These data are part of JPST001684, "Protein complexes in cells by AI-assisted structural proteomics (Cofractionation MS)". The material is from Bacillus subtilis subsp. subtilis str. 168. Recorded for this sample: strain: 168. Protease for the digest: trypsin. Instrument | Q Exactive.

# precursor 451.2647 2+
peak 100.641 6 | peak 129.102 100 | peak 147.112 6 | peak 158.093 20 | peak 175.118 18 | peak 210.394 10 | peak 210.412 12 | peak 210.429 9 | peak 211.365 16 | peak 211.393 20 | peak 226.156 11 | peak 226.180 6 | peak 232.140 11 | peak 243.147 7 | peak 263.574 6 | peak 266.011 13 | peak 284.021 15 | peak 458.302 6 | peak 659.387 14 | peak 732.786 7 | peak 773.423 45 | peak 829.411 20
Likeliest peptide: KNNSLLGR
P(correct): 99%
Also possible: none in contention
Monoisotopic mass: 900.5141 Da | Precursor mass error: +0.8 ppm | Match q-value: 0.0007 | Source protein: Chromosome partition protein Smc (smc, P51834) | Location: 668-675 | Precursor neutral mass: 900.515 Da | Order taken from the database: N3-S4
Annotated peaks: {"y1-NH3": 158.093, "y1": 175.118, "y2": 232.140, "b2": 243.147, "y4": 458.302, "y6": 659.387, "y7": 773.423}